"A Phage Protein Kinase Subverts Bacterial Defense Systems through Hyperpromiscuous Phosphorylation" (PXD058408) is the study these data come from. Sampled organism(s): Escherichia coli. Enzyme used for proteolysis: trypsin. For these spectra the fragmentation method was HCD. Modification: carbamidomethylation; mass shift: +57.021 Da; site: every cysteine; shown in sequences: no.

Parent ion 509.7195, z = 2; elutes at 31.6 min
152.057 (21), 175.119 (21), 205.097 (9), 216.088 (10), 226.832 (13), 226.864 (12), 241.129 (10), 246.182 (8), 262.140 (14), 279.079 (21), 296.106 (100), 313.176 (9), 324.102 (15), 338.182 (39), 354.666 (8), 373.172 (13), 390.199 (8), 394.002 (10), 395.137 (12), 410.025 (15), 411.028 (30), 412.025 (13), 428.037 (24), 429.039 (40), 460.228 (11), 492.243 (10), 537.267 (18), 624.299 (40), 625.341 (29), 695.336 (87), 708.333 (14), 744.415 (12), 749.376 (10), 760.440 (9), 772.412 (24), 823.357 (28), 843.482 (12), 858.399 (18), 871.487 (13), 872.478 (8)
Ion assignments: 262.140: y2, 296.106: a2, 324.102: b2, 373.172: y3-NH3, 390.199: y3, 395.137: b3, 537.267: y4, 624.299: y5, 695.336: y6, 858.399: y7
Call: CYASFQDK
Conf.: 99%
PTMs: only the fixed ones
Share of listed intensity explained: 40%
Cleavages seen: 6 of 7
Measured neutral mass: 1017.424 Da
Residues whose order the peaks leave open: D7-K8